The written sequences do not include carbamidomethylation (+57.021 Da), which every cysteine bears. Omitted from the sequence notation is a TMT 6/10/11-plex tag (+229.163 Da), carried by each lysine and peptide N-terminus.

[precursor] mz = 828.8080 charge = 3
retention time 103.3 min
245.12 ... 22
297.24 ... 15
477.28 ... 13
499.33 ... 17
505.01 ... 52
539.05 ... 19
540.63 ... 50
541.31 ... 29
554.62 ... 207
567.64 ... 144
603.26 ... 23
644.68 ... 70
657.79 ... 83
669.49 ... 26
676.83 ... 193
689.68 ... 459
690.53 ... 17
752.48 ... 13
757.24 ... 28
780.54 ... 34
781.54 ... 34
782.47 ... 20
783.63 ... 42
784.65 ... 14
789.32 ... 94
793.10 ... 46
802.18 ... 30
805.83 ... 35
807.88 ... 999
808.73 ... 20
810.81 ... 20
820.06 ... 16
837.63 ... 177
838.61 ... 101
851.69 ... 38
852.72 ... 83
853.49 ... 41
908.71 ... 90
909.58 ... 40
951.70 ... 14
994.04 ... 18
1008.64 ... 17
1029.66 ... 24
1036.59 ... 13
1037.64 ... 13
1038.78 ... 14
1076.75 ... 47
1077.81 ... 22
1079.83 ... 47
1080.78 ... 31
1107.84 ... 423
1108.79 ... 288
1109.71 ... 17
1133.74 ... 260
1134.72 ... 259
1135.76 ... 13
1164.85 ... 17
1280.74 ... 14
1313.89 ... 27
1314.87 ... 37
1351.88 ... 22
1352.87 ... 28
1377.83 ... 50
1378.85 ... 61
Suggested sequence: AAGR[Dimethyl]GIPAGVPM[Oxidation]PQAPAGLAGPVR
Posterior probability: 35%
Other possibilities: none found
Precursor neutral mass: 2483.402 Da
Fragment matches:
505.01,b9++
554.62,b10++
567.64,y12++
669.49,y7+
676.83,b12++
689.68,y14++
783.63,b6+
784.65,b6+ iso1
789.32,b14++
837.63,y9+
838.61,y9+ iso1
851.69,y18++
852.72,a7+
908.71,y10+ or b17++
951.70,b8+
1079.83,a10+
1107.84,b10+
1108.79,b10+ iso1
1133.74,y12+
1351.88,b12+
1377.83,y14+

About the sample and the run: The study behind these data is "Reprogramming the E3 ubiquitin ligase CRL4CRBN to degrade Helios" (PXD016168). Organism of origin: Homo sapiens. Experimental condition: run type: fraction series; strain: Jurkat; material: cells; health: T-cell acute lymphoblastic leukemia cell line; time: 4 hours; tmt channels: vehicle (DMSO) x3, ALV1 1 µM, ALV2 1 µM; fraction: 18. Digestion enzyme: trypsin. The instrument was Orbitrap Fusion Lumos, and the fragmentation method was CID. Fragment tolerance: 0.5 m/z.